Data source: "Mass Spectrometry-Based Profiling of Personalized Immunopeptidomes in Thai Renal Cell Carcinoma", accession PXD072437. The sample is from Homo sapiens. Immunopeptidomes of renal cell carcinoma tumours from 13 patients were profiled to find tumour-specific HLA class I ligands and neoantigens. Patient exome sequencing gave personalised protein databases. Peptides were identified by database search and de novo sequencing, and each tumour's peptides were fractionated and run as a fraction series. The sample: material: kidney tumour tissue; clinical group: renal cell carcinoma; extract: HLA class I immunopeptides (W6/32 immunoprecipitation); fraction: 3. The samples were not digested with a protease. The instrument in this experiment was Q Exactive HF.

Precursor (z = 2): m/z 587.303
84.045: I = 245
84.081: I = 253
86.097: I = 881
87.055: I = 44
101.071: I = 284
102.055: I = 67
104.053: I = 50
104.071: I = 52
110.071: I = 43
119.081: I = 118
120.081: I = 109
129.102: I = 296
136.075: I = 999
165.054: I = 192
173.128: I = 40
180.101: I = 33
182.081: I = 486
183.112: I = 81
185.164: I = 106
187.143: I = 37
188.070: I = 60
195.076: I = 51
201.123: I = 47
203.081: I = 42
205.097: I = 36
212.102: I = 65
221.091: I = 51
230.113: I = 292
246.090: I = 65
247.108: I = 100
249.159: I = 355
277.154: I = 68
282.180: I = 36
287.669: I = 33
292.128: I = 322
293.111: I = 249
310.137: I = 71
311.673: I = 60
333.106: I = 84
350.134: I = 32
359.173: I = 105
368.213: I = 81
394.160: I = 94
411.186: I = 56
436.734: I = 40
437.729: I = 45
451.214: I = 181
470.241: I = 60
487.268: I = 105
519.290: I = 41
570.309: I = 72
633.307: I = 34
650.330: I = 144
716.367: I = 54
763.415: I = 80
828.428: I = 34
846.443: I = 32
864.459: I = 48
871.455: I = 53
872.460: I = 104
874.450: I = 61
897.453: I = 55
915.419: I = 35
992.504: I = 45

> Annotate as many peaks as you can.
[(182.081, "y1 +Y"), (310.137, "y2 +Q"), (411.186, "y3 +T"), (897.453, "y7"), (277.154, "b2 +YL"), (519.290, "b4 +KN"), (650.330, "b5 +M"), (763.415, "b6 +I"), (864.459, "b7 +T"), (292.128, "y2-H2O"), (293.111, "y2-NH3"), (394.160, "y3-NH3"), (633.307, "b5-NH3"), (846.443, "b7-H2O"), (249.159, "a2"), (212.102, "TQ-H2O internal"), (230.113, "TQ internal"), (246.090, "NM internal"), (359.173, "NMI internal"), (487.268, "LKNM internal"), (84.045, "imm. Q-NH3"), (84.081, "imm. K-NH3"), (86.097, "imm. L/I"), (87.055, "imm. N"), (101.071, "imm. Q"), (104.053, "imm. M"), (136.075, "imm. Y")]

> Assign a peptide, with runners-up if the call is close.
YLKNMITQY
Match probability: 0.99